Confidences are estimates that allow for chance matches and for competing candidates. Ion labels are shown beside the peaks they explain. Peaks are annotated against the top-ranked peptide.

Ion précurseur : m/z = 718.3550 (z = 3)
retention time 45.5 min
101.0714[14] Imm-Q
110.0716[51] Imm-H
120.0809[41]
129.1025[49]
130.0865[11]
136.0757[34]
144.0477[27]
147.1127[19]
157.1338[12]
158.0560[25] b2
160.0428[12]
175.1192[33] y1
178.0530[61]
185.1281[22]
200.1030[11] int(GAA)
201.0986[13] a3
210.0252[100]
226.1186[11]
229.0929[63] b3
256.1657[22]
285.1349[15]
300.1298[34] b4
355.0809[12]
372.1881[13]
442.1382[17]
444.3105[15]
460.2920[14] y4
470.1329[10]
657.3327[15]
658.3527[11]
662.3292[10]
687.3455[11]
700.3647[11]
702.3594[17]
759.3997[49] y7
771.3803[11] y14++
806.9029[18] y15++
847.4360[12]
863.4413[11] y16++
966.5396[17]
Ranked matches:
- [+43.0058]-GGAAQLALDKSDSHPSDALTR, probability 99%
Molecular formula: C88H145N29O34 | Monoisotopic mass: 2152.0509 Da | Intensity explained: 36% | Organism: Homo sapiens | Measured neutral mass: 2152.043 Da

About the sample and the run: Species sampled: Homo sapiens. Sample conditions: material: colon tissue; method: LC-MS/MS, Q Exactive HF. The fragmentation method was HCD.